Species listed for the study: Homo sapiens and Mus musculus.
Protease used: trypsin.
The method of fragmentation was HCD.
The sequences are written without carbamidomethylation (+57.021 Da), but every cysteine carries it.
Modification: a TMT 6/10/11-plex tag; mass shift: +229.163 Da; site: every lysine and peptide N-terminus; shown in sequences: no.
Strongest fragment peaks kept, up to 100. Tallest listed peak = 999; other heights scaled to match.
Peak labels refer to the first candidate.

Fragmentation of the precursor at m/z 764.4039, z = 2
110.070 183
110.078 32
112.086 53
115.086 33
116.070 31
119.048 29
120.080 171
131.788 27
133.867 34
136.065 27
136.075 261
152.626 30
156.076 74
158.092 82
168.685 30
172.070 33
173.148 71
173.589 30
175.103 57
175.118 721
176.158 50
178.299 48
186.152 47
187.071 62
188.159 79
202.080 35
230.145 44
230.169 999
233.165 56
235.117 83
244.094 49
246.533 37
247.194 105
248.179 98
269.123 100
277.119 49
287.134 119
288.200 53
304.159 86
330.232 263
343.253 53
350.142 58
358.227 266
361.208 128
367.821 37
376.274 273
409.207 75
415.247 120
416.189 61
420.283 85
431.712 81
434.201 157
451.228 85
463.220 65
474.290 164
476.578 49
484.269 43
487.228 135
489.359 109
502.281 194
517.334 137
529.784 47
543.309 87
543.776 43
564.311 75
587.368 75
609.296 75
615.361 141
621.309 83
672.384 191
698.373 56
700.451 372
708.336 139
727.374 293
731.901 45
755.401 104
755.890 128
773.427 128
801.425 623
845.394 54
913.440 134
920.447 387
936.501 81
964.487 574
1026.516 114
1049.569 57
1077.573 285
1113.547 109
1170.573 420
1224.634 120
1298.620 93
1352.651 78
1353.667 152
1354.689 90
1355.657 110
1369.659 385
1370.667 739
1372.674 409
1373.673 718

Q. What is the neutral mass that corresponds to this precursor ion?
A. Result 1526.793 Da; calc: (m/z − 1.00728) × 2.

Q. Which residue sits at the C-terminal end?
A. It is arginine (R).

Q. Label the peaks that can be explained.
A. y1 +R at 175.118, y2 +E at 304.159, y3 +F at 451.228, y4 +L at 564.311, y5 +Y at 727.374, y7 +GE at 913.440, y8 +L at 1026.516, y9 +S at 1113.547, y10 +G at 1170.573, b1 +Q at 358.227, b2 +G at 415.247, b3 +S at 502.281, b4 +L at 615.361, b5 +G at 672.384, b6 +E at 801.425, b7 +Y at 964.487, b8 +L at 1077.573, b9 +F at 1224.634, b10 +E at 1353.667, y1-NH3 at 158.092, y2-NH3 at 287.134, y3-NH3 at 434.201, b3-H2O at 484.269, a1 at 330.232, a3 at 474.290, a4 at 587.368, a6 at 773.427, a8 at 1049.569, p-H2O++ at 755.401, p-NH3++ at 755.890, int GE at 187.071, int FE at 277.119, imm. R-NH3 at 112.086, imm. F at 120.080, imm. Y at 136.075, tag ion at 230.169

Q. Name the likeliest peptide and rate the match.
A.
  QGSLGEYLFER (prob. 99%)

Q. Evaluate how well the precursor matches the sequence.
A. Since the calculated m/z is 764.4039, the error works out to 0.0 ppm.

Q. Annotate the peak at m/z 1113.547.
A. What appears at m/z 1113.547 is y9, namely the last 9 residues (SLGEYLFER), charge 1+.

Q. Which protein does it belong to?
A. Ferritin light chain 1 (Ftl1, P29391, Mus musculus), residues 167 to 177 (other genes whose proteins hold it: 6).

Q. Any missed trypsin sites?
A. Zero missed sites.